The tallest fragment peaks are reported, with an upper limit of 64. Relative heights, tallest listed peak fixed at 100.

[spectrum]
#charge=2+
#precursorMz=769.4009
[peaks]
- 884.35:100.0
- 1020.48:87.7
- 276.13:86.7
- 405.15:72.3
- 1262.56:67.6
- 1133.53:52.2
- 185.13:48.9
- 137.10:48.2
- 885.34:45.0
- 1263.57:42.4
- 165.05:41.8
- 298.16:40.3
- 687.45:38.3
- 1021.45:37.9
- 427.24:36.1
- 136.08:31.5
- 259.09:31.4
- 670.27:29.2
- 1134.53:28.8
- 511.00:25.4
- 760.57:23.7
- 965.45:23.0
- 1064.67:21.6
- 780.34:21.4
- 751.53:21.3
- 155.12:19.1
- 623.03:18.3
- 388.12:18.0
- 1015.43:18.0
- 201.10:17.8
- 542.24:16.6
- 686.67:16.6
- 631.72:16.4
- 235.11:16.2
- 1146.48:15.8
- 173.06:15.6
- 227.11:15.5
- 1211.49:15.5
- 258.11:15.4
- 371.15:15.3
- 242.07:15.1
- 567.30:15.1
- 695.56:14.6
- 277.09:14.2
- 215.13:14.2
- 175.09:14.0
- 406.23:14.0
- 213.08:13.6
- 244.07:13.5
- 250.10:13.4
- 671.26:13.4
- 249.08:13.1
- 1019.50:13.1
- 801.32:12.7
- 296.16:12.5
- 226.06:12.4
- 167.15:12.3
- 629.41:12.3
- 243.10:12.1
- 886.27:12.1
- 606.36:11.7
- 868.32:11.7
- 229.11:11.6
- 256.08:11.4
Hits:
1) FQELK[+8.0142]DVQDELR[+10.0083], probability 99%
Mods: a heavy SILAC label on K5 and a heavy SILAC label on R12; Elemental formula: C54[13C]12H106N12[15N]6O23; Intensity explained: 59%; Bond coverage: 9 of 11; Species: Homo sapiens; Observed mass: 1536.787 Da
Fragment assignments: 167.15 -> y1-H2O, 185.13 -> y1, 258.11 -> b2-H2O, 259.09 -> b2-NH3, 276.13 -> b2, 298.16 -> y2, 388.12 -> b3-NH3, 405.15 -> b3, 406.23 -> b3 iso1, 427.24 -> y3, 511.00 -> y8 2+, 542.24 -> y4, 567.30 -> y9 2+, 631.72 -> y10 2+, 670.27 -> y5, 671.26 -> y5 iso1, 760.57 -> precursor-H2O 2+, 868.32 -> b7, 884.35 -> y7, 885.34 -> y7 iso1, 1020.48 -> y8, 1021.45 -> y8 iso1, 1133.53 -> y9, 1134.53 -> y9 iso1, 1262.56 -> y10, 1263.57 -> y10 iso1

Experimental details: Sample from Homo sapiens. Which instrument? Orbitrap Fusion. Fragment tolerance: 0.5 m/z.